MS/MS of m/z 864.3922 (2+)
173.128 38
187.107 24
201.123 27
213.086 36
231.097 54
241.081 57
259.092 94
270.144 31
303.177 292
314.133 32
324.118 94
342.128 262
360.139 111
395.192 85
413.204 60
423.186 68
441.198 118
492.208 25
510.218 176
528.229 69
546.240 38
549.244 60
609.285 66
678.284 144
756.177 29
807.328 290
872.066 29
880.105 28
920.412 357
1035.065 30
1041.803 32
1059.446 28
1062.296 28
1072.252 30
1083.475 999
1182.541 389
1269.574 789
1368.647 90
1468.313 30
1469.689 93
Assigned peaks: [(173.128, "int TV-CO"), (187.107, "int VS"), (201.123, "int TV"), (231.097, "a2"), (241.081, "b2-H2O"), (259.092, "b2"), (303.177, "y2"), (342.128, "b3-H2O"), (360.139, "b3"), (441.198, "b4-H2O"), (528.229, "b5-H2O"), (546.240, "b5"), (549.244, "y4"), (678.284, "y5"), (807.328, "y6"), (920.412, "y7"), (1083.475, "y8"), (1182.541, "y9"), (1269.574, "y10"), (1368.647, "y11"), (1469.689, "y12")]
Suggested sequence: EETVSVYLEEMDQR - 0.99
Mods: none | Calculated mass: 1726.7720 Da | Share of listed intensity explained: 82% | Protein match: Bifunctional protein PyrR (pyrR, P65943) | Observed mass: 1726.770 Da

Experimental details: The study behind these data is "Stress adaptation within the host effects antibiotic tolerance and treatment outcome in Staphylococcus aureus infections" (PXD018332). Sample species: Staphylococcus aureus. Recorded for this sample: extract: insoluble protein fraction, trypsin digest. The proteins underwent trypsin digestion. The spectra were recorded on Q Exactive.